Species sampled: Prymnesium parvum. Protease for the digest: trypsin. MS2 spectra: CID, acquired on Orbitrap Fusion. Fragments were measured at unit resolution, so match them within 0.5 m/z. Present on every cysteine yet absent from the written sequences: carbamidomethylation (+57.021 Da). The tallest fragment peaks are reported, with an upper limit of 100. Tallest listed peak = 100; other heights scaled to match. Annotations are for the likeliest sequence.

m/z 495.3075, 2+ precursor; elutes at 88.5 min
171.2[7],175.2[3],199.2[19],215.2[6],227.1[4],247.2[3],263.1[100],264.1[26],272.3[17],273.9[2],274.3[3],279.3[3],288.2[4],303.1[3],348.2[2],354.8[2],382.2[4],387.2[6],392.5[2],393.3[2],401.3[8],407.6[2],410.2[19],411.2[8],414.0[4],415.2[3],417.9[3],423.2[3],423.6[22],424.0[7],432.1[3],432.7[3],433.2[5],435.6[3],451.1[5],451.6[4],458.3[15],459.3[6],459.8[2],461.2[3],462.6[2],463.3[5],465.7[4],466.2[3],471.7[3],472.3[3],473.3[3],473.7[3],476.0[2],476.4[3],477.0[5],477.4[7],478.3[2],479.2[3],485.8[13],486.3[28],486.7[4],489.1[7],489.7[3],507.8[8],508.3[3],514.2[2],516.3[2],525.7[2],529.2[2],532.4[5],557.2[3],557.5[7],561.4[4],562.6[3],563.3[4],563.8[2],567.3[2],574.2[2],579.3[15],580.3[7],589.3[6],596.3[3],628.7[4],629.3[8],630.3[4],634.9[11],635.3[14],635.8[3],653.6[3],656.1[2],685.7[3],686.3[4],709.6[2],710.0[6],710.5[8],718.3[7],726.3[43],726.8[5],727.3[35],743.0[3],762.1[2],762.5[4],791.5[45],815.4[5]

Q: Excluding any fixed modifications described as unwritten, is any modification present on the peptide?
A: No, nothing to report.

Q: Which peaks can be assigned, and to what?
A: a(2) (171.2), y(1) (175.2), b(2) (199.2), y(2) (274.3), y(3) (387.2), b(4) (433.2), y(4) (458.3), y(4) isotope (459.3), prec-H2O++ (486.3), b(5) (532.4), y(7) (791.5)

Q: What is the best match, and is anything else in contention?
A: VVSFVALVR
Confidence: 0.99

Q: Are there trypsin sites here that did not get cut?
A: It has none.

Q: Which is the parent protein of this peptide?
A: SSD domain-containing protein (AB1Y20_022003, A0AB34JIC5), residues 325 to 333.

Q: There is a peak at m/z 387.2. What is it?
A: m/z 387.2 is identified as y(3), representing the last 3 residues (LVR), charge 1+.